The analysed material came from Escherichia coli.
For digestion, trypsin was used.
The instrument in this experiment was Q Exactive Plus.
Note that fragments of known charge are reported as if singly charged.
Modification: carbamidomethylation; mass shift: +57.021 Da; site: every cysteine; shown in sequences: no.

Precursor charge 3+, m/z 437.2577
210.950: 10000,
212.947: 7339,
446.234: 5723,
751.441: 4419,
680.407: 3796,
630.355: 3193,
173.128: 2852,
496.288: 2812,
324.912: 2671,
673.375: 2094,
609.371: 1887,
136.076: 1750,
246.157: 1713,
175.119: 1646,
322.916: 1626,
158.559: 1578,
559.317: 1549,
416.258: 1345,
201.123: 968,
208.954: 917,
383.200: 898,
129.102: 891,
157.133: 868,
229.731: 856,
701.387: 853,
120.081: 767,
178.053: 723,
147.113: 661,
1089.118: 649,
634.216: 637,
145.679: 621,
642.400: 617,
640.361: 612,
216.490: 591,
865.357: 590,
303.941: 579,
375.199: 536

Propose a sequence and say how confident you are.
1) RPEIIAAIAEAR (confident)

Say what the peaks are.
175.119 y1
246.157 y2
375.199 y3
383.200 b3
446.234 y4
496.288 b4
559.317 y5
609.371 b5
630.355 y6
680.407 b6
701.387 y7
751.441 b7

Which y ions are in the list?
y1, y2, y3, y4, y5, y6 and y7.

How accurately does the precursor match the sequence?
The deviation from the calculated m/z of 437.2577 is -0.1 ppm.